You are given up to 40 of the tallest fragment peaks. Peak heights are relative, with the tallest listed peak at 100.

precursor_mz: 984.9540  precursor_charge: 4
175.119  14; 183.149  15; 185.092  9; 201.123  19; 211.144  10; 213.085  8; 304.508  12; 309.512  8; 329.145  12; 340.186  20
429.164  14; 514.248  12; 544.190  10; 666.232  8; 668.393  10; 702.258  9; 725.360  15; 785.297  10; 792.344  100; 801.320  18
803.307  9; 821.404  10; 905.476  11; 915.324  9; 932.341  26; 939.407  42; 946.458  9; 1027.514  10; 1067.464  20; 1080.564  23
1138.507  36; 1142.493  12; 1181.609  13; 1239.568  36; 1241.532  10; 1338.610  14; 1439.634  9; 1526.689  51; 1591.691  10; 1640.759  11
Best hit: VTEDENDEPIEIPSEDDGTVLLSTVTAQFPGAC[+119.0041]GLR
Confidence in the match: speculative
Close rivals: n/a
Measured neutral mass: 3935.787 Da
Annotated peaks: y1 = 175.119, internal-PI-CO = 183.149, internal-PS = 185.092, b2 = 201.123, internal-PI = 211.144, internal-EPI = 340.186, b7-H2O = 785.297, y7 = 792.344, b7 = 803.307, b8-NH3 = 915.324, b8 = 932.341, y8 = 939.407, y9 = 1067.464, y10 = 1138.507, b10 = 1142.493, y11 = 1239.568, y12 = 1338.610, y14 = 1526.689

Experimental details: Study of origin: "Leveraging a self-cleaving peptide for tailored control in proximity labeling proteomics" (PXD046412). Sampled organism(s): Homo sapiens. Conditions of this sample: material: cells; extract: streptavidin pull-down of biotinylated proteins. The peptides come from proteins digested with trypsin. The instrument was Q Exactive HF. The peak lists were processed by MaxQuant, which moves fragments of known charge to their 1+ m/z.